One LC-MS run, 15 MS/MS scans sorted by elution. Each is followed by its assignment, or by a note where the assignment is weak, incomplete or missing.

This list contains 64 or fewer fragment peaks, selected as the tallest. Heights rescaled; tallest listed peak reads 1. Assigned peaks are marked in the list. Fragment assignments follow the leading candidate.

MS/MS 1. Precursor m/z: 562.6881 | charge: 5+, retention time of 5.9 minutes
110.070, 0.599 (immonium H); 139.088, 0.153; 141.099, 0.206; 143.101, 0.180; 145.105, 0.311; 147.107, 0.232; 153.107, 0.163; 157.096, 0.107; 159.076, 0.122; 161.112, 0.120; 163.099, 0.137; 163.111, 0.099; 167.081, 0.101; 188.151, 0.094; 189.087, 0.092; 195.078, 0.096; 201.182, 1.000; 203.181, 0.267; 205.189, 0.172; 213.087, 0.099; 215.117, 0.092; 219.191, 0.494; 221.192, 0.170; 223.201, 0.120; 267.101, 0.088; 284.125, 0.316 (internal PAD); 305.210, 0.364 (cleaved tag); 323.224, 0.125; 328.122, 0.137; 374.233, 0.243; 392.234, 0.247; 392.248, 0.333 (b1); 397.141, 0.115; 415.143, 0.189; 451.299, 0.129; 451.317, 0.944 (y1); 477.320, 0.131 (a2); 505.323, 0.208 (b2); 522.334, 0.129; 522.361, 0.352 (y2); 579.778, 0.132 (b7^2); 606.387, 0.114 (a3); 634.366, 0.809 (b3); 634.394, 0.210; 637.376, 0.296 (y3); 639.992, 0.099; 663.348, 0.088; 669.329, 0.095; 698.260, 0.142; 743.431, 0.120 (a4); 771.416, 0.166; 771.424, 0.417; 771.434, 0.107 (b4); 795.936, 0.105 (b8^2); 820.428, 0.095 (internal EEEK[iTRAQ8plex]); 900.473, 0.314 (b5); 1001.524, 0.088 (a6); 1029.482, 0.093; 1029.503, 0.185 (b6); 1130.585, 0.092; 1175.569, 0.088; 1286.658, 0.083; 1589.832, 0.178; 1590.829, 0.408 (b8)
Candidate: [iTRAQ8plex]-SIEHEEEK[iTRAQ8plex]PNDSPADAK[iTRAQ8plex] isolated at M+1 [0.75]; else [iTRAQ8plex]-SIEHEEEK[iTRAQ8plex]PN[Deamidated]DSPADAK[iTRAQ8plex] [0.25]

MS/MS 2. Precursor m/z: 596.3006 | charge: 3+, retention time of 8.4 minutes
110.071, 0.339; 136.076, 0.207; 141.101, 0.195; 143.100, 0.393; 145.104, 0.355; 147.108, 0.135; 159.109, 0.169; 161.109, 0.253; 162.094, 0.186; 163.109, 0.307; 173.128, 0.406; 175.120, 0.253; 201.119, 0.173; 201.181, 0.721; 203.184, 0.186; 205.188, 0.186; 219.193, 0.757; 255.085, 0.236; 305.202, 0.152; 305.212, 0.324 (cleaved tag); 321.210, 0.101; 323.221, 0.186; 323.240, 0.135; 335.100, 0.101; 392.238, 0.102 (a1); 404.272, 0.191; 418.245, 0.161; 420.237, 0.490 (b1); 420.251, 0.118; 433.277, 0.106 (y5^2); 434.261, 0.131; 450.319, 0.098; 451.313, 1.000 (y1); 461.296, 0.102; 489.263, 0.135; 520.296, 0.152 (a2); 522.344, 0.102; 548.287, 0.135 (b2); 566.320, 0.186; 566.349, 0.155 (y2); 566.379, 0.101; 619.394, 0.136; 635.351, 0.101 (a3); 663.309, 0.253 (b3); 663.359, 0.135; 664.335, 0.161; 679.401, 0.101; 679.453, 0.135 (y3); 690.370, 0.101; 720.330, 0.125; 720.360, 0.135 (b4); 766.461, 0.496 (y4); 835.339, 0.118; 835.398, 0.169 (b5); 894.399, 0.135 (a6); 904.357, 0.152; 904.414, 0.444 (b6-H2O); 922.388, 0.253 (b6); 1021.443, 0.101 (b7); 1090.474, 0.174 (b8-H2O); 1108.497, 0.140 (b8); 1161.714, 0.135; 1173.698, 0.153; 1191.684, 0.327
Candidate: [iTRAQ8plex]-DQDGN[Deamidated]SVSLDK[iTRAQ8plex] [0.98]

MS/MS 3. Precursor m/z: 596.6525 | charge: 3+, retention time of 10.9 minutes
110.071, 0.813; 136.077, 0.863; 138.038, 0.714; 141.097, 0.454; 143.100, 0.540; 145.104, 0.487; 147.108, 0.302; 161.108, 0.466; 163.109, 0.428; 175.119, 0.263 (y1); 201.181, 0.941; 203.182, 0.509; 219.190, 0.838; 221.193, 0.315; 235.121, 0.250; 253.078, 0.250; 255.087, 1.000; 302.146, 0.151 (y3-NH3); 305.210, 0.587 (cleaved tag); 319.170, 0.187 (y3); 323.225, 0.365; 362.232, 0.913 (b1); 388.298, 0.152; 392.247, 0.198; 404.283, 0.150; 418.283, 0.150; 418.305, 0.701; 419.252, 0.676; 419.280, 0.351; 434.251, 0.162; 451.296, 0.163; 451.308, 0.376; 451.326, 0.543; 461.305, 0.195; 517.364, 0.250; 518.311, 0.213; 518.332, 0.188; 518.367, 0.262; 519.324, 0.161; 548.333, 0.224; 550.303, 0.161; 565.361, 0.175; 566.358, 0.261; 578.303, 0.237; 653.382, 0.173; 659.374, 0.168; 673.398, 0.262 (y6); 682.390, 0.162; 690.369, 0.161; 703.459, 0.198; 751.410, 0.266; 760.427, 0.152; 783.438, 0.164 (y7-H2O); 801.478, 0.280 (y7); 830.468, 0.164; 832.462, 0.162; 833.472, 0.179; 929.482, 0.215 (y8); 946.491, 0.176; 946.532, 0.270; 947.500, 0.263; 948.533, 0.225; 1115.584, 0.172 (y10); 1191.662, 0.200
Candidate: [iTRAQ8plex]-GPVNN[Deamidated]AQQQLISGR isolated at M+1 [0.40]; else [iTRAQ8plex]-GPVNNAQQQLISGR isolated at M+2 [0.25]; else [iTRAQ8plex]-GPVN[Deamidated]NAQQQLISGR isolated at M+1 [0.15]

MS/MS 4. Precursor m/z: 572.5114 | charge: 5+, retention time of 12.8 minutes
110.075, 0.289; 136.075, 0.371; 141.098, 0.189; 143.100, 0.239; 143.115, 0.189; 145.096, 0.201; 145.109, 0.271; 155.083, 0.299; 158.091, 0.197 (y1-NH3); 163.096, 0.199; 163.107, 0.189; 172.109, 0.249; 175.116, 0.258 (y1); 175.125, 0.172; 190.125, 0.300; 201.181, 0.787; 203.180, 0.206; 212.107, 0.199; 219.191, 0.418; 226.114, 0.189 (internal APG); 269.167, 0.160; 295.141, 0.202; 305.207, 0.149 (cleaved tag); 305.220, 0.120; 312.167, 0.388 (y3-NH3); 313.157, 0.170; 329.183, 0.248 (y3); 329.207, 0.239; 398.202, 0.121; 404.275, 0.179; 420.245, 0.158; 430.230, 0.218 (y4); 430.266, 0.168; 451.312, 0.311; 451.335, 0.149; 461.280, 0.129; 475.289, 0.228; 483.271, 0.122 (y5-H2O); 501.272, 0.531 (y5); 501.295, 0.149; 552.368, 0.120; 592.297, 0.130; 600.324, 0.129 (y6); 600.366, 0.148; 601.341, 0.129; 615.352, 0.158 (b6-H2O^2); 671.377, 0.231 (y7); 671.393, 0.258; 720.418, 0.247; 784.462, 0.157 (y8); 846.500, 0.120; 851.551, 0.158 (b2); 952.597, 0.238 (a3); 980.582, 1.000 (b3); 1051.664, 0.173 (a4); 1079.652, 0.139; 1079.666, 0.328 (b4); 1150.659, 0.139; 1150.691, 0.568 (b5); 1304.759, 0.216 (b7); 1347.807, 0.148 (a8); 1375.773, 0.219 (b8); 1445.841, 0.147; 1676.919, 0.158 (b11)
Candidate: [iTRAQ8plex]-K[iTRAQ8plex]NEVAPGAAETPNPSLAVATPGR isolated at M+3 [0.85]; else [iTRAQ8plex]-K[iTRAQ8plex]NEVAPGAAETPN[Deamidated]PSLAVATPGR isolated at M+2 [0.15]

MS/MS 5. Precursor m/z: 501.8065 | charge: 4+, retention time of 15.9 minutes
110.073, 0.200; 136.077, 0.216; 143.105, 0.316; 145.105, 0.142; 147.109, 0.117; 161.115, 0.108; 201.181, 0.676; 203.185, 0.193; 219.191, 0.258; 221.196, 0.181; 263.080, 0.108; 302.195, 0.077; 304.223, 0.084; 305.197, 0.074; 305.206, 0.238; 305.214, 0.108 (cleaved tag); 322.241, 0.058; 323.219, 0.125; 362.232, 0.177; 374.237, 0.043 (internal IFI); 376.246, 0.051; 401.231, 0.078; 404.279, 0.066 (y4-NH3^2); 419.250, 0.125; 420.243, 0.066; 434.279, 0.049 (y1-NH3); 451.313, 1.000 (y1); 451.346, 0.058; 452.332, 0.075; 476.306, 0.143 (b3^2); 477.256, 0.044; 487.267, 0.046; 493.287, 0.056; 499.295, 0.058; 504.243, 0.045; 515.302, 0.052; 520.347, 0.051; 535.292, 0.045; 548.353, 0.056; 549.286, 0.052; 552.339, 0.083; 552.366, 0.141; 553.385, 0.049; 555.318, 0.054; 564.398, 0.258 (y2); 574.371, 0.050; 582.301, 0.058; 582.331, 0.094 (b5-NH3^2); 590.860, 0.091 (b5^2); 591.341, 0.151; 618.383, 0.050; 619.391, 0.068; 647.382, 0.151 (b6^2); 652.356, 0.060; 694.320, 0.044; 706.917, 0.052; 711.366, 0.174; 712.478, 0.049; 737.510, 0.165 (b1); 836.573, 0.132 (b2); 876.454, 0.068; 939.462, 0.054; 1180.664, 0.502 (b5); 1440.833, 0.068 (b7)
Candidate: [iTRAQ8plex]-K[iTRAQ8plex]VN[Deamidated]NDIFIK[iTRAQ8plex] [0.90]; else [iTRAQ8plex]-K[iTRAQ8plex]VNN[Deamidated]DIFIK[iTRAQ8plex] [0.10]

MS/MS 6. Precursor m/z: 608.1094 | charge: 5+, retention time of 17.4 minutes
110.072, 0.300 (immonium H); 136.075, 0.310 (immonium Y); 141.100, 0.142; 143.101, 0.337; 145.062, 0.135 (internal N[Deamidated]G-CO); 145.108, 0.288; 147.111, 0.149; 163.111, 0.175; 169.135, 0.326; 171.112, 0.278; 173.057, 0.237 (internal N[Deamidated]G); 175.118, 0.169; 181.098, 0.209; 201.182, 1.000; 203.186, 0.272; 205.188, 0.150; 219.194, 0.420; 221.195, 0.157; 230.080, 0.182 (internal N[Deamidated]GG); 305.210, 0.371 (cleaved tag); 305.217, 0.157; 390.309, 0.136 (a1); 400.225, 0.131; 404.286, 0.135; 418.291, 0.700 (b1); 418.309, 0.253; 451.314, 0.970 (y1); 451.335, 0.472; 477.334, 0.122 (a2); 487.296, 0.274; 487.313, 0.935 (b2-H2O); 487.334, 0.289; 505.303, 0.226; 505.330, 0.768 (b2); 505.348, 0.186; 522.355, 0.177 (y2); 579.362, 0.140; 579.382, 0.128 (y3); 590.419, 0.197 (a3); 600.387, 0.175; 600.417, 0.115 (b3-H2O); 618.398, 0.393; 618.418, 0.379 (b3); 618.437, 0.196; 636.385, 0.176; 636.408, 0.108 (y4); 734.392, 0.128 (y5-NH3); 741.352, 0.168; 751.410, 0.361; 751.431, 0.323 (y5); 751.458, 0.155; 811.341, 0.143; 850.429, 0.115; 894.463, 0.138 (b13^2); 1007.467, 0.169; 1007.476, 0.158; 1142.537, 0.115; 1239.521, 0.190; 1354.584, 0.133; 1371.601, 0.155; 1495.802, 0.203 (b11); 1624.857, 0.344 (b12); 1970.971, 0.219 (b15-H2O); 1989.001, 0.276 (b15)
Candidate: [iTRAQ8plex]-LSLPVGTDRDHEYSNPTVN[Deamidated]GGAK[iTRAQ8plex] [0.90]

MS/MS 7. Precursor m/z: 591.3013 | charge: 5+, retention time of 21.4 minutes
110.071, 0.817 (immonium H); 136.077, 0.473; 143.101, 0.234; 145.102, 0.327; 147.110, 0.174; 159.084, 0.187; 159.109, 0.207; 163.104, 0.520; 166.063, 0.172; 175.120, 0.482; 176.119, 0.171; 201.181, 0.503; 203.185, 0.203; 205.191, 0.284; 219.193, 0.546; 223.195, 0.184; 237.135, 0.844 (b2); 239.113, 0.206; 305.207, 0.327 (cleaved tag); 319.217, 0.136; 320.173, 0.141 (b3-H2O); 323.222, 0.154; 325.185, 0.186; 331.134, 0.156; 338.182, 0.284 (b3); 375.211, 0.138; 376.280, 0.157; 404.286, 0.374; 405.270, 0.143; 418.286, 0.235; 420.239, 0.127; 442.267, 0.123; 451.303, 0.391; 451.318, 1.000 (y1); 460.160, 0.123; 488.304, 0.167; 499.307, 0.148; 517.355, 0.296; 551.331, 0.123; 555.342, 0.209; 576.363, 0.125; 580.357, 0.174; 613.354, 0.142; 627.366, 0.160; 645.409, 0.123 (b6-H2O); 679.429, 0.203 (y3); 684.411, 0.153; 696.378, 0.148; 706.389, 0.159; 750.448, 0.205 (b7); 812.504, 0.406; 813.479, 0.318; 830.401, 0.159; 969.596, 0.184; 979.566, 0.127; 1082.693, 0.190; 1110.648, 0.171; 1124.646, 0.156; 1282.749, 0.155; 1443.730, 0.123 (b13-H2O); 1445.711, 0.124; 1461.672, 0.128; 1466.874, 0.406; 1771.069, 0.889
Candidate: VHTVLISTQHDETVTNDQIAADLK[iTRAQ8plex] [0.90]

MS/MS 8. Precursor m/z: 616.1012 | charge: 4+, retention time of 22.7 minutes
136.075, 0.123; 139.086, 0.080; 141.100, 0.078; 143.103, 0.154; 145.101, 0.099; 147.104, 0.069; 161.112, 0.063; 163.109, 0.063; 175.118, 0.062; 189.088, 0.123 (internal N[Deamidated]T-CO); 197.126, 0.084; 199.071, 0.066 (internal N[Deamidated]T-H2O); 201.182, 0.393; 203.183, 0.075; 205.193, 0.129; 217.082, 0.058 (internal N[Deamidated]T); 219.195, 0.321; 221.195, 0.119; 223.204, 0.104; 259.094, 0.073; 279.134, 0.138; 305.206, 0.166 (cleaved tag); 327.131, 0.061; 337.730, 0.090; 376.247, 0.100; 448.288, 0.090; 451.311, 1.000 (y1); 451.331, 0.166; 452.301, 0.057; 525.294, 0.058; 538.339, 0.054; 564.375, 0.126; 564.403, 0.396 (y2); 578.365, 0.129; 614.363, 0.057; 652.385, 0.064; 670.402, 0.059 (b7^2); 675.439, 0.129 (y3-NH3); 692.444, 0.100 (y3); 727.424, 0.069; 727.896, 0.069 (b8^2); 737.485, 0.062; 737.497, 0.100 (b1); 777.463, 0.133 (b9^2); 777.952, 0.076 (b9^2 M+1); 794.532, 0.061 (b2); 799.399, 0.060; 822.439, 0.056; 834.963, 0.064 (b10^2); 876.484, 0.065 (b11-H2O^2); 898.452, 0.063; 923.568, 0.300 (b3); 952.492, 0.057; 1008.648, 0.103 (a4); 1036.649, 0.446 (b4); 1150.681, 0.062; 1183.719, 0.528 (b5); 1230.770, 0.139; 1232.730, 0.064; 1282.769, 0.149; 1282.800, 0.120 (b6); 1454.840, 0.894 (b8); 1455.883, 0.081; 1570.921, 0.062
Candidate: [iTRAQ8plex]-K[iTRAQ8plex]GELFVGDVN[Deamidated]TQLK[iTRAQ8plex] [0.70]; else [iTRAQ8plex]-K[iTRAQ8plex]GELFVGDVNTQLK[iTRAQ8plex] isolated at M+1 [0.25]

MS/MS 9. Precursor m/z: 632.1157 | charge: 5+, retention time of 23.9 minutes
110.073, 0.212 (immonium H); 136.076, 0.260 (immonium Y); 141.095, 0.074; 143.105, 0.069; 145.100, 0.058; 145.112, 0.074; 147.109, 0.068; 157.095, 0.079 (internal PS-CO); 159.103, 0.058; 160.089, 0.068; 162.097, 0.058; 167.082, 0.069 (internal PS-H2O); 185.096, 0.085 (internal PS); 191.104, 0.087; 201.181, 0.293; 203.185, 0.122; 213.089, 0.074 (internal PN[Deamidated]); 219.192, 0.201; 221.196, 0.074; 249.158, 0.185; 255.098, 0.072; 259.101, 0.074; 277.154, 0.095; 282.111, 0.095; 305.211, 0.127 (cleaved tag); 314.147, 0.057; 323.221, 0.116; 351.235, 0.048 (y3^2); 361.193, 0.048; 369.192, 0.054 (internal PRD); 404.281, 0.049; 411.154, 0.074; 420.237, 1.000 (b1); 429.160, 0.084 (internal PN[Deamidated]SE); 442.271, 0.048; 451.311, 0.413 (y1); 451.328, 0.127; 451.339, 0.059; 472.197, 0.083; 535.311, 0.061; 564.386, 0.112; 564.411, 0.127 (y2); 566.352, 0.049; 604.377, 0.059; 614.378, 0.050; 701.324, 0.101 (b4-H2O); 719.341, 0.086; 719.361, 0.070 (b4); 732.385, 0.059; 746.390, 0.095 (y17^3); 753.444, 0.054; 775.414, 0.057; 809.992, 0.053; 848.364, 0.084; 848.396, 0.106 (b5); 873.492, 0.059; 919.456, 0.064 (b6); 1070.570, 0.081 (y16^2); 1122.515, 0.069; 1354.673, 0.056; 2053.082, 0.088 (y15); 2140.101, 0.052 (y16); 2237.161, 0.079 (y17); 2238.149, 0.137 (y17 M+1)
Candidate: [iTRAQ8plex]-DPN[Deamidated]SEAPSSSTYVPRDEIFGHLK[iTRAQ8plex] isolated at M+1 [0.80]

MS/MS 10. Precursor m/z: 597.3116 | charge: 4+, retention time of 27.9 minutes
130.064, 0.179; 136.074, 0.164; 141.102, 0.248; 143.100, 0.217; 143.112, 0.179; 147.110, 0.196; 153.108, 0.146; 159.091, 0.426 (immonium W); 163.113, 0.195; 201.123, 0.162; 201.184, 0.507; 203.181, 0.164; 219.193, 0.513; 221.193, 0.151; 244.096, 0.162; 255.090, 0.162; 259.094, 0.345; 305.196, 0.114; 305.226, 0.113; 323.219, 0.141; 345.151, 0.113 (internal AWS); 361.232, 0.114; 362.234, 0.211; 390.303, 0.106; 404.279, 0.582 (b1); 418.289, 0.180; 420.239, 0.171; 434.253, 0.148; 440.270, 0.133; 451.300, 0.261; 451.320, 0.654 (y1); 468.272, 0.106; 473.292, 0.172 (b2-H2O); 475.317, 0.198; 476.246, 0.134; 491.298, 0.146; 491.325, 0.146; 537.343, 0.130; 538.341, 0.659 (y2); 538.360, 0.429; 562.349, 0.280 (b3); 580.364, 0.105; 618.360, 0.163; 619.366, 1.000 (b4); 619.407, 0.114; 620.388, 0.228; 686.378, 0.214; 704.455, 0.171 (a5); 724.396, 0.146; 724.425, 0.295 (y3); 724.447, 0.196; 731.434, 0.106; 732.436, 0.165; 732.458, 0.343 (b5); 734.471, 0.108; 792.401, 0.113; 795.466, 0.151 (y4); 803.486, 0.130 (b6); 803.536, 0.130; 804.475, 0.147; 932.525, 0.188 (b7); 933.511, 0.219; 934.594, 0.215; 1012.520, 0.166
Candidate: [iTRAQ8plex]-VSAGLAENQSLSEAWSK[iTRAQ8plex] isolated at M+1 [0.40]; else [iTRAQ8plex]-VSAGLAEN[Deamidated]QSLSEAWSK[iTRAQ8plex] [0.25]; else [iTRAQ8plex]-VSAGLAENQ[Deamidated]SLSEAWSK[iTRAQ8plex] [0.10]

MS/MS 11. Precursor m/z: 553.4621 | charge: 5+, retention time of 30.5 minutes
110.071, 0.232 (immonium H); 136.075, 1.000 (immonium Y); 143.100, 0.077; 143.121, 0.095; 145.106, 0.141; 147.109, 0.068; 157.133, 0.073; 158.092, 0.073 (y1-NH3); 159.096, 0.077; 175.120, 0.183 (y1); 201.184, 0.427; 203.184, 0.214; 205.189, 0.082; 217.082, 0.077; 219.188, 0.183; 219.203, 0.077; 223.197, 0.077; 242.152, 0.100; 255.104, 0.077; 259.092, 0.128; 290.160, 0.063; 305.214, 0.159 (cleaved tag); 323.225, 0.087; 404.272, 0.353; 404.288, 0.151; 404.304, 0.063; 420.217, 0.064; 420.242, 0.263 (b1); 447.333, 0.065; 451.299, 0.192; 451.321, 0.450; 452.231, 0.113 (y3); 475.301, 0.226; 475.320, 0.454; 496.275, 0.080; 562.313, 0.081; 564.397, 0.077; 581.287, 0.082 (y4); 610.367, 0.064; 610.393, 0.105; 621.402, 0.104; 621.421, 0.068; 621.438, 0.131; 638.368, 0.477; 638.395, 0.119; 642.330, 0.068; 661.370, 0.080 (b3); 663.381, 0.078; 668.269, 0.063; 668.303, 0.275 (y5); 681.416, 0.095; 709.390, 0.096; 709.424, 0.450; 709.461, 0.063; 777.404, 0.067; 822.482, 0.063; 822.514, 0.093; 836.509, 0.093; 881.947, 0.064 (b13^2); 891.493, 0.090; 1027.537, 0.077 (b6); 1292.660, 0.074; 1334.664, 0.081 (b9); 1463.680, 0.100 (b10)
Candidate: [iTRAQ8plex]-DLQNN[Deamidated]HHVAEIADYAVSEYNR [0.50]; else [iTRAQ8plex]-DLQN[Deamidated]NHHVAEIADYAVSEYNR [0.40]

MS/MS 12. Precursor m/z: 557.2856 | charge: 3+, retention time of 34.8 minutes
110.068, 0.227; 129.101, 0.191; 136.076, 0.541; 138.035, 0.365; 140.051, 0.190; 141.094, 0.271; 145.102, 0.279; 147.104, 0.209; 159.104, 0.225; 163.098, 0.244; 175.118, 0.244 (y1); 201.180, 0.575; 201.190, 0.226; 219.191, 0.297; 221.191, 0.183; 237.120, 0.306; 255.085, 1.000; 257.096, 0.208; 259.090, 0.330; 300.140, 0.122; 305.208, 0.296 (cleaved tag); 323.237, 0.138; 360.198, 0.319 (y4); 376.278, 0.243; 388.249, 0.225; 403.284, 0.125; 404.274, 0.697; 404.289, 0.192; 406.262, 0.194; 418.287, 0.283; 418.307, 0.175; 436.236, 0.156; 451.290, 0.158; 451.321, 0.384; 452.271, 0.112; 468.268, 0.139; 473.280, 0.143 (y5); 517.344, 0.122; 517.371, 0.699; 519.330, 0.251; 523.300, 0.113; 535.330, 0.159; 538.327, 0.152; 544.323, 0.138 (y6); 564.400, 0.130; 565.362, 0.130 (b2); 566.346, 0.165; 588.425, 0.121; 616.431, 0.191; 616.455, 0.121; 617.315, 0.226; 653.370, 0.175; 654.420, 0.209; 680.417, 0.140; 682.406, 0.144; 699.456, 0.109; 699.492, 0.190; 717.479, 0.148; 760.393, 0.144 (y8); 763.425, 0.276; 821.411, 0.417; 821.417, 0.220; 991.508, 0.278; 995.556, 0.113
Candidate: [iTRAQ8plex]-LFN[Deamidated]ETSEALGGAR [0.55]; else [iTRAQ8plex]-LFNETSEALGGAR isolated at M+1 [0.30]

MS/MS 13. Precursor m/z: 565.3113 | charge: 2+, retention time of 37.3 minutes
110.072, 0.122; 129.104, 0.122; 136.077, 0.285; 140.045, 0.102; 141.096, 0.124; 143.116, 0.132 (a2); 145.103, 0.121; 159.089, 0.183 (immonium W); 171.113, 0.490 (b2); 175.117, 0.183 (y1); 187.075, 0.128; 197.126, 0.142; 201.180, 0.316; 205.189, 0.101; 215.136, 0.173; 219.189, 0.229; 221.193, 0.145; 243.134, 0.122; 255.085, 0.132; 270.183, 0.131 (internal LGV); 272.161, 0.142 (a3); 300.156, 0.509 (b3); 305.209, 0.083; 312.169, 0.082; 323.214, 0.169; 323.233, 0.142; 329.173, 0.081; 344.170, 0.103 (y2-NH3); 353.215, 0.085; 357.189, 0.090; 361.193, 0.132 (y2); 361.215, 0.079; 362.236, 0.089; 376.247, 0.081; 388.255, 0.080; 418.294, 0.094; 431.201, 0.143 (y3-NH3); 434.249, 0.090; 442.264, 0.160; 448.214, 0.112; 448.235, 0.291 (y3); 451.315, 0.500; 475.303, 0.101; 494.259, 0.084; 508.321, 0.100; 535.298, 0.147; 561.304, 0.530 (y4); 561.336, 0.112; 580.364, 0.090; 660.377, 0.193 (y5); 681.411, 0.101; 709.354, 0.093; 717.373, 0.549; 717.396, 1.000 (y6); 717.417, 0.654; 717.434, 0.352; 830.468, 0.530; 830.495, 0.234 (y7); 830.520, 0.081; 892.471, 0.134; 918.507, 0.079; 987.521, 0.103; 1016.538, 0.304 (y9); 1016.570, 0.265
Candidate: LGELGVLSWR [0.99]

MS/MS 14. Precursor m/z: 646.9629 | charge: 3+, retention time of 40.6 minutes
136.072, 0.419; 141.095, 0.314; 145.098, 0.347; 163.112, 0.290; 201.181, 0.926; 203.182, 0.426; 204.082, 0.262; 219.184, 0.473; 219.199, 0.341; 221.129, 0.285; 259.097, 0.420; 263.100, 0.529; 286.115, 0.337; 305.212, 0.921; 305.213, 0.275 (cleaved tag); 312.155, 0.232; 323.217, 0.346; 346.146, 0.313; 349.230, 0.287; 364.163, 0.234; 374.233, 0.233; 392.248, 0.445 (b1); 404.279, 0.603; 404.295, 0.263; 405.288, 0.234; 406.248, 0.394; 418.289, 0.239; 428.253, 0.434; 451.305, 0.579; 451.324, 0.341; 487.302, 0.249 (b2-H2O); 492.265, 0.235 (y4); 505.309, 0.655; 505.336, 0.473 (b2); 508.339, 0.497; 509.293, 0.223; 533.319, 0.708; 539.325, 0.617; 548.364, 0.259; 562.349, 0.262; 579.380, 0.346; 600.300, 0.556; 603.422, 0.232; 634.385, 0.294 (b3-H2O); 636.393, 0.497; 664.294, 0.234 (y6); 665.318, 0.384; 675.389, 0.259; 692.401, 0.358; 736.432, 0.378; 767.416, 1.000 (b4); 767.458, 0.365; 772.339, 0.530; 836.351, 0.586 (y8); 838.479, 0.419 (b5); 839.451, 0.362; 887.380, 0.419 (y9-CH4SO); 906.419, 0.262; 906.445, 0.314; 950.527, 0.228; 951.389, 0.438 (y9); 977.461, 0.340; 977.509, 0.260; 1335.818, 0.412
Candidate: [iTRAQ8plex]-SIFDAFDGDGDGM[Oxidation]LR isolated at M+3 [0.99]

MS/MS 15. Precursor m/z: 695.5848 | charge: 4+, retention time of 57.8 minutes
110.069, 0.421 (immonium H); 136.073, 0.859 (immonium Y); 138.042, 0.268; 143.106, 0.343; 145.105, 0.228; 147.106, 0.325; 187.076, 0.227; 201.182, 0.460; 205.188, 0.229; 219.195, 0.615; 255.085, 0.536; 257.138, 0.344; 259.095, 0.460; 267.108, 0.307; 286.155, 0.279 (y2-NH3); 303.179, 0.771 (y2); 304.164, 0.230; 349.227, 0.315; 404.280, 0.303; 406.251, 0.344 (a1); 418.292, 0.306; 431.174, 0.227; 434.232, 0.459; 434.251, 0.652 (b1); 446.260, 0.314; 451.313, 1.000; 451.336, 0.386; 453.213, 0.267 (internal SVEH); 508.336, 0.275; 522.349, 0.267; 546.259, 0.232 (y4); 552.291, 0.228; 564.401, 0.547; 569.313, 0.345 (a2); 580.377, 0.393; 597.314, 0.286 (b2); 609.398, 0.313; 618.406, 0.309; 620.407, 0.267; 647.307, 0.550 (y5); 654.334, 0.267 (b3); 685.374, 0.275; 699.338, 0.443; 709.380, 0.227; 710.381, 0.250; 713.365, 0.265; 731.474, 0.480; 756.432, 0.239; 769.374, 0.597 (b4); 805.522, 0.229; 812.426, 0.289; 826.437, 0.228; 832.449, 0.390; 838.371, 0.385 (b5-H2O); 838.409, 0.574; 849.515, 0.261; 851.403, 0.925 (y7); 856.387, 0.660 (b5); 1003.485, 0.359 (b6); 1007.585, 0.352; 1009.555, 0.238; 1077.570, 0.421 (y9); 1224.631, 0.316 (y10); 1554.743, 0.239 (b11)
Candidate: [iTRAQ8plex]-EYGDSFVSVEHFLLGFTQDQR isolated at M+1 [0.99]

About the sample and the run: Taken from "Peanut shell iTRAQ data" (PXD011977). In terms of species, the sample is from Arachis hypogaea. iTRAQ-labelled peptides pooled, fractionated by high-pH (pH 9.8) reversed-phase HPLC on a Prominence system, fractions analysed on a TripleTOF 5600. Proteins were subjected to digestion with trypsin. Instrument = TripleTOF 5600.